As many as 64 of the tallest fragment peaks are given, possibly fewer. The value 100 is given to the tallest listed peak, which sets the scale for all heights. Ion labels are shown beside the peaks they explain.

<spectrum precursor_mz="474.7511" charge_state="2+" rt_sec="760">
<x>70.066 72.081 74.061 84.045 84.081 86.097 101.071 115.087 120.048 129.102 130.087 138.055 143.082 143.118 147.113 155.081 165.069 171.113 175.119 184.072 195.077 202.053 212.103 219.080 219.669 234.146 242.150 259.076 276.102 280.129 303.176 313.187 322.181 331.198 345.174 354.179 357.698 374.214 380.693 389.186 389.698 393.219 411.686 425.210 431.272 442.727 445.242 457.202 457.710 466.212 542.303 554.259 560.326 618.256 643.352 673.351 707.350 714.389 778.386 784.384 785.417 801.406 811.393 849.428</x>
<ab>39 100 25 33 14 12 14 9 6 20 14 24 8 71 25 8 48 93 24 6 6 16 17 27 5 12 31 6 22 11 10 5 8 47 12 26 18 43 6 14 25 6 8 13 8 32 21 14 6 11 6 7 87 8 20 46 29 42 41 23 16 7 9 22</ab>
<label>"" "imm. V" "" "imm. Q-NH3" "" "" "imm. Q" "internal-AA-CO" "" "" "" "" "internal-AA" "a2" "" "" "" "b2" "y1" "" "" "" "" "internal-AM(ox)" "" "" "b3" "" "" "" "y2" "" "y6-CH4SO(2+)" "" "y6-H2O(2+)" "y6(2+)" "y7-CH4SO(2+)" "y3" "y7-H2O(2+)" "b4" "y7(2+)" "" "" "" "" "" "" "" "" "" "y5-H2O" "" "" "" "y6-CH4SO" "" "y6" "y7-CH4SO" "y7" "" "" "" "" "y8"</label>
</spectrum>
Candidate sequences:
1) VAAM(ox)SVAQR (99%)
Theoretical neutral mass: 947.4859 Da | Precursor mass error: +1.9 ppm | Backbone bonds with an ion: 7 of 8 | Species: Homo sapiens | Order not fixed by the main ion series: S5-V6
Likely also present: M(ox)QLDNPSK [z=2] - y1 (147.113); y2 (234.146); b2 (276.102); y3 (331.198); y4 (445.242); b5 (618.256); y6 (673.351); y7 (801.406)

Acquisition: Organism of origin: Homo sapiens. RNA pull-down with streptavidin magnetic beads; eluted proteins were run on SDS-PAGE and Coomassie stained, then in-gel digested with trypsin and desalted on C18; analysed by nanoLC-MS/MS (60 min gradient, C18) on a Q Exactive HF-X with DDA in positive mode. The sample: treatment: bait: biotinylated LINC00955 RNA probe. Cleaved with trypsin. Fragmentation used: HCD.